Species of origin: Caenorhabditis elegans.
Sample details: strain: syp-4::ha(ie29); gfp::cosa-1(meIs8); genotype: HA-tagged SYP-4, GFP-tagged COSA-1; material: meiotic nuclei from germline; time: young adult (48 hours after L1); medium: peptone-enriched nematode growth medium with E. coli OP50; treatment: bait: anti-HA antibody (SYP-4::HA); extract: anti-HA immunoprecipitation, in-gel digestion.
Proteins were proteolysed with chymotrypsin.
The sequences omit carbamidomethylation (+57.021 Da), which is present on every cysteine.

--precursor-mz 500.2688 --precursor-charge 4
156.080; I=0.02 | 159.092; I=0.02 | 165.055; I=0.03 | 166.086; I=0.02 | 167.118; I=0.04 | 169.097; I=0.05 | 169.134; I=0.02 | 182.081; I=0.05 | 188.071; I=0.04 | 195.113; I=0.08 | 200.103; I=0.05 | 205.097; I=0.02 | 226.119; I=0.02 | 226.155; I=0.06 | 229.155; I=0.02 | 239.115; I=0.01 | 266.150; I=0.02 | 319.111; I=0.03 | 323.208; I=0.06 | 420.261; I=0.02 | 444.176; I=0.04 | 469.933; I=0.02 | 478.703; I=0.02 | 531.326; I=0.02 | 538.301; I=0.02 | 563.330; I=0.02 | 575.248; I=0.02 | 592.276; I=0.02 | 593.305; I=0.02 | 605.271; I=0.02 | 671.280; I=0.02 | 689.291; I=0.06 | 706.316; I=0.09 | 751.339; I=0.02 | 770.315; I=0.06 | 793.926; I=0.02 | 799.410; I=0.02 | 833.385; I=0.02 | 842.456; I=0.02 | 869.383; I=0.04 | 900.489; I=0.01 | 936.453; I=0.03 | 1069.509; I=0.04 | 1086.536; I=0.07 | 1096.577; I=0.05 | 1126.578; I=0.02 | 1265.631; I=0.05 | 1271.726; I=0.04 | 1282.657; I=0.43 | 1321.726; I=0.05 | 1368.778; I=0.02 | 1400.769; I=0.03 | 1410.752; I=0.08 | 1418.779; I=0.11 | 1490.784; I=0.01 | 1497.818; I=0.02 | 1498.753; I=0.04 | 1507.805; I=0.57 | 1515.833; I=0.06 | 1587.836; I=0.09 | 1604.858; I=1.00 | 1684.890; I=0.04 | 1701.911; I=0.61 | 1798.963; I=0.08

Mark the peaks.
y1 +W = 205.097 | y4 +RDE = 605.271 | y6 +VE = 833.385 | y8 +PR = 1086.536 | y9 2+ +V = 593.305 | y10 +P = 1282.657 | y11 +K = 1410.752 | y12 +P = 1507.805 | y13 +P = 1604.858 | y14 +P = 1701.911 | y15 +P = 1798.963 | b3 +GAA = 200.103 | y8-NH3 = 1069.509 | y10-NH3 = 1265.631 | y12-NH3 = 1490.784 | y13-NH3 = 1587.836 | y13-H2O 2+ = 793.926 | y14-NH3 = 1684.890 | y14-H2O 2+ = 842.456 | int. PP-CO = 167.118 | int. AP = 169.097 | int. PP = 195.113 | int. PK = 226.155 | int. APP = 266.150 | int. PPK = 323.208 | int. PPPK = 420.261 | imm(W) = 159.092

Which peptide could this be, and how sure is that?
GAAPPPPKPVPRVERDEW
Confidence: very strong

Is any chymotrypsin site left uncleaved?
No missed sites.

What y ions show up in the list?
y1, y4, y6, y8, y9, y10, y11, y12, y13, y14 and y15.

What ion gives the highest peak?
The peak at m/z 1604.858 is the ion y13, which here means the last 13 residues (PPKPVPRVERDEW), charge 1+.